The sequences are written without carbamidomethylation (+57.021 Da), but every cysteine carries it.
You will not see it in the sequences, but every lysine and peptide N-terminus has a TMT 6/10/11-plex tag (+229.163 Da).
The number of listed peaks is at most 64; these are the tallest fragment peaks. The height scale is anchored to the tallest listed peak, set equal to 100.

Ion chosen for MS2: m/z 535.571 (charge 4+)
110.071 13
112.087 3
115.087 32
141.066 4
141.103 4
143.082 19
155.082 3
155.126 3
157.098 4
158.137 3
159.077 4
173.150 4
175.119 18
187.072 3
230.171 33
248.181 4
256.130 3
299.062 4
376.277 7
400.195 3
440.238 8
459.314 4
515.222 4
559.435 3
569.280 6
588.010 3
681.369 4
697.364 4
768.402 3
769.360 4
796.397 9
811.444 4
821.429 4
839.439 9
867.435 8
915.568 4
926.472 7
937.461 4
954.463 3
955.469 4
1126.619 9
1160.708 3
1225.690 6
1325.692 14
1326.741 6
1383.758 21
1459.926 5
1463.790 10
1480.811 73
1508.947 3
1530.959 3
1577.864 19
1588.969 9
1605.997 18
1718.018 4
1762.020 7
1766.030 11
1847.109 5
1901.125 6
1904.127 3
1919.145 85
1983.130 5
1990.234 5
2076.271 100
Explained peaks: y1 +K (376.277); b4 (915.568); y2-CH4SO (459.314); y6-CH4SO (1160.708); y8-H2O (1463.790); y9-NH3²⁺ (768.402); a1 (559.435); cleaved tag (230.171)
What it could be: {"KAQESQKEM[Oxidation]K": "tentative"}
Precursor neutral mass: 2138.255 Da

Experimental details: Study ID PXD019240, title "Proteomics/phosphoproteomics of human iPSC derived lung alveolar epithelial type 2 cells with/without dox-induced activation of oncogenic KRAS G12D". The material is from Homo sapiens. The protease used was trypsin. Note that the instrument was Q Exactive HF-X. Fragments with a clear isotope pattern were recalculated as singly charged ions.